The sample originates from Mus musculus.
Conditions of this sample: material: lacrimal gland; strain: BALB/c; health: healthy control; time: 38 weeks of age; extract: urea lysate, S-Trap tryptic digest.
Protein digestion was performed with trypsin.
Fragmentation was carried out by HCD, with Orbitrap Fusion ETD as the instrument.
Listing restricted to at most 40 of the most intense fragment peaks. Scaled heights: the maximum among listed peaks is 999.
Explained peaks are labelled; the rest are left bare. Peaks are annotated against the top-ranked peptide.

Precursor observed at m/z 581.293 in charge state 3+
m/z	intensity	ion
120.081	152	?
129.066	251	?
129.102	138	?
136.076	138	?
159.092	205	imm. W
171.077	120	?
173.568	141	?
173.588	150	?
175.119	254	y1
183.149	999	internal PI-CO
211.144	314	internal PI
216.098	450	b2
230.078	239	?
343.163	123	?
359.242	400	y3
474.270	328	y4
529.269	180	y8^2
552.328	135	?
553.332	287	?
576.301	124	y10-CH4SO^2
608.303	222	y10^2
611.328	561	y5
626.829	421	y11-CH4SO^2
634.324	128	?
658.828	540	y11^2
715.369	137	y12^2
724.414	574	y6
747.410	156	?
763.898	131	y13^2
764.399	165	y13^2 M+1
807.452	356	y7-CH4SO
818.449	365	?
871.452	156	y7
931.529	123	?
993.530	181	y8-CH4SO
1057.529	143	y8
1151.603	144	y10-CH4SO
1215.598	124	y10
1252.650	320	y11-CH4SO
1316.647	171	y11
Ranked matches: {"TNPITGTWM(ox)LHDAIR": "99%"}
Molecular formula: C76H120N22O23S | Calculated monoisotopic mass: 1740.8617 Da | Organism: Mus musculus | Observed mass: 1740.857 Da | Residues whose order the peaks leave open: T1-N2, G6-T7, A13-I14